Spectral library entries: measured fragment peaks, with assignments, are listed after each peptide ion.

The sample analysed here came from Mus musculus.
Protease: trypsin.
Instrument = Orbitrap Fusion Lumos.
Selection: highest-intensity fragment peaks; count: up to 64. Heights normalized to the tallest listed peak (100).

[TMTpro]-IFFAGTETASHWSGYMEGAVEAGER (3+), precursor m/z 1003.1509
102.055;5.70 [Imm-E]
110.072;100.00 [Imm-H]
120.081;11.41 [Imm-F]
136.076;4.90 [Imm-Y]
159.093;9.53 [Imm-W]
175.120;22.61 [y1]
179.093;4.35
197.104;8.31 [int. SH-CO]
213.087;5.06
225.099;9.04 [int. SH]
230.171;10.01
296.153;7.31 [int. HW-CO]
305.216;11.84 [tag ion]
324.147;6.69 [int. HW]
344.154;4.26 [y3-NH3]
376.252;8.22
390.304;11.63 [a1]
392.240;6.89
403.233;5.76
411.181;4.97 [int. SHW]
418.300;28.76 [b1]
432.222;23.19 [y4]
451.321;6.18
462.273;6.63
471.279;4.23
475.322;5.29
526.792;7.86
553.185;6.12
561.264;7.59 [y5]
565.369;24.07 [b2]
568.313;6.40
568.807;4.19
577.321;7.23
586.322;4.12
660.330;5.19 [y6]
684.444;4.80 [a3]
712.438;28.78 [b3]
719.885;4.60
724.878;6.39 [b11-H2O(2+)]
783.475;27.88 [b4]
788.392;30.13 [y8]
840.508;17.99
898.951;4.25 [b14(2+)]
899.438;5.27
917.437;13.48 [y9]
918.423;5.12
923.538;5.09 [b6-H2O]
928.515;7.75
941.549;12.49 [b6]
1048.478;16.74 [y10]
1070.587;12.95 [b7]
1170.637;9.53
1171.638;9.63 [b8]
1211.547;8.37 [y11]
1224.682;5.18
1242.678;8.70 [b9]
1243.651;4.30
1268.562;27.61 [y12]
1285.674;4.55
1311.693;10.82 [b10-H2O]
1329.700;13.98 [b10]
1355.595;52.69 [y13]
1541.673;26.68 [y14]
1851.022;5.25
Assignment confidence: 99%

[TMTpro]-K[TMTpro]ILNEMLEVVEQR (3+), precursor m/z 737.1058
102.054;25.99 [Imm-E]
106.703;24.44
110.072;65.20
120.081;46.51
147.630;26.40
160.778;21.60
175.120;94.22 [y1]
187.428;19.13
230.172;78.99
286.149;36.30 [y2-NH3]
303.179;77.00 [y2]
305.213;51.84 [tag ion]
369.263;58.13 [b1(2+)]
404.285;41.09
531.294;23.65 [y4]
532.343;69.42
603.891;59.57 [b5(2+)]
630.356;43.17 [y5]
645.431;90.43
669.415;56.98 [b6(2+)]
725.963;32.51 [b7(2+)]
726.450;28.54
759.411;29.58 [y6]
790.475;42.93 [b8(2+)]
790.977;57.92 [b8(2+) isotope]
895.495;35.46
1003.520;31.31 [y8]
1019.583;25.05
1027.600;64.96
1028.093;100.00
1067.429;23.96
1132.559;24.56 [y9]
1133.593;29.71
1246.610;31.85 [y10]
1359.707;33.32 [y11]
1721.397;24.74
1883.020;30.51
1899.077;47.50
1900.056;41.48
1902.073;33.35
Assignment confidence: 99%

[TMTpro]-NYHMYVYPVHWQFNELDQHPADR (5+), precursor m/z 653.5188
101.071;5.64 [Imm-Q]
102.056;4.72 [Imm-E]
104.054;3.71 [Imm-M]
110.072;100.00 [Imm-H]
120.081;7.83 [Imm-F]
136.077;14.12 [Imm-Y]
156.077;4.53
159.093;9.22 [Imm-W]
175.119;14.48 [y1]
221.104;4.36 [y4-NH3(2+)]
230.171;4.16
235.145;4.96
264.137;2.49
267.119;4.20
273.123;3.08 [y2-NH3]
282.346;2.34
296.153;2.61
321.210;23.80
323.228;4.87
334.190;3.11 [int. PVH]
346.200;8.67
360.196;20.80 [b3(2+)]
361.185;3.41 [y3]
404.287;3.09
407.892;7.62
419.261;10.51 [b1]
425.717;12.77 [b4(2+)]
451.320;11.67
458.239;36.79 [y4]
458.317;4.97
475.316;2.96
484.924;3.00
494.258;6.48
507.245;12.82 [b5(2+)]
542.783;3.52
554.324;8.26 [a2]
556.778;3.28 [b6(2+)]
557.288;4.65
557.784;5.75
560.368;3.44
564.407;5.33
582.324;22.41 [b2]
595.293;7.42 [y5]
611.329;3.53
638.317;4.71 [b7(2+)]
644.801;3.38
661.400;3.00
676.848;3.79
719.381;4.89 [b3]
723.362;3.73 [y6]
724.371;3.78
736.371;3.17 [b9(2+)]
740.884;7.71
759.506;4.37
760.500;3.29
792.543;3.40
838.389;3.70 [y7]
880.490;2.97
951.472;2.87 [y8]
977.585;2.91
1195.555;2.76
2566.562;3.00
2631.796;2.85
Assignment confidence: 99%